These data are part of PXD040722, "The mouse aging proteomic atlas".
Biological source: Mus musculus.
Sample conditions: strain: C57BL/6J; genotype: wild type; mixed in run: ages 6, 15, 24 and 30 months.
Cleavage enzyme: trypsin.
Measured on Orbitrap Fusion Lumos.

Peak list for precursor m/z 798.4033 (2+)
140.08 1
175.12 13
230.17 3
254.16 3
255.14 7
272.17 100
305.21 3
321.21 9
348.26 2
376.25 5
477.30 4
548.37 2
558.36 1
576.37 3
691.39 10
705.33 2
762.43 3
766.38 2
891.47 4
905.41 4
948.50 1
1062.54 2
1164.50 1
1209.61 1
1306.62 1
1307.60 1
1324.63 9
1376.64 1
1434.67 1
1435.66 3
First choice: [TMTpro]-ATVDAEGNFDPR
Probability: 0.99
Monoisotopic mass: 1594.7912 Da; Error: +0.5 ppm; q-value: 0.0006; Organism: Mus musculus; Stretches of unproven order: none
Fragment matches:
140.08 1 unassigned
175.12 13 y(1)
230.17 3 unassigned
254.16 3 y(2)-H2O
255.14 7 y(2)-NH3
272.17 100 y(2)
305.21 3 tag ion
321.21 9 unassigned
348.26 2 a(1)
376.25 5 b(1)
477.30 4 b(2)
548.37 2 a(3)
558.36 1 b(3)-H2O
576.37 3 b(3)
691.39 10 b(4)
705.33 2 y(6)
762.43 3 b(5)
766.38 2 unassigned
891.47 4 b(6)
905.41 4 y(8)
948.50 1 b(7)
1062.54 2 b(8)
1164.50 1 unassigned
1209.61 1 b(9)
1306.62 1 b(10)-H2O
1307.60 1 b(10)-NH3
1324.63 9 b(10)
1376.64 1 unassigned
1434.67 1 unassigned
1435.66 3 unassigned